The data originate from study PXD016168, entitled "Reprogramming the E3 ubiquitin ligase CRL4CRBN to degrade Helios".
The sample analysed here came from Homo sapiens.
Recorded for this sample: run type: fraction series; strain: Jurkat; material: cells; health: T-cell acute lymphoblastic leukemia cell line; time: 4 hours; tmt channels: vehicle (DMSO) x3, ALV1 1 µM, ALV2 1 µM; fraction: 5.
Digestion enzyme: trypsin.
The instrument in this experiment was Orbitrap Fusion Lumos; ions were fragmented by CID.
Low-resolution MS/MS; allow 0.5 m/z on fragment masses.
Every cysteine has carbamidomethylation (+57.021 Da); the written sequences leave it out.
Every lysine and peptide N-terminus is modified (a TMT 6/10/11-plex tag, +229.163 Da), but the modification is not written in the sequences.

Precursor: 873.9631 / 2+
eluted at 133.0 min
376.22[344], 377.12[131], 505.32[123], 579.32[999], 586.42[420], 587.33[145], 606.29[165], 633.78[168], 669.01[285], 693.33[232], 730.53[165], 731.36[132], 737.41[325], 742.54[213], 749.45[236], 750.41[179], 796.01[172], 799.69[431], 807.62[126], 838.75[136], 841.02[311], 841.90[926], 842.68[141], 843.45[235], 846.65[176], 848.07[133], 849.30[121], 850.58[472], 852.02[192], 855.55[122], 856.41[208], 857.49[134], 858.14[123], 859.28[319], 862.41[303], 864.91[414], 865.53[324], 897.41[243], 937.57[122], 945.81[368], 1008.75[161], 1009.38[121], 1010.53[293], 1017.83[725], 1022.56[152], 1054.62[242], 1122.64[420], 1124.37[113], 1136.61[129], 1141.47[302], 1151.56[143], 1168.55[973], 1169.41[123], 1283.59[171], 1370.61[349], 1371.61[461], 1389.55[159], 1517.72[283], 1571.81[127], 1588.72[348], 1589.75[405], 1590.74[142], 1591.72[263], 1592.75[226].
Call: FSDNGFLMTEK
Confidence: 99%
PTMs: only the fixed ones; Bond coverage: 9 of 10; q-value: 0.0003; Source protein: Beta-mannosidase (MANBA, O00462); Protein's organism: Homo sapiens; Precursor neutral mass: 1745.912 Da; Stretches of unproven order: G5-F6
Assignments:
y1	376.22
y2	505.32
b3	579.32
y3	606.29
b4	693.33
y4	737.41
y5	850.58
parent-H2O++	864.91
b6	897.41
b7	1010.53
y7	1054.62
b8	1141.47
y8-NH3	1151.56
y8	1168.55
y8 iso1	1169.41
y9	1283.59
y10	1370.61
b10	1371.61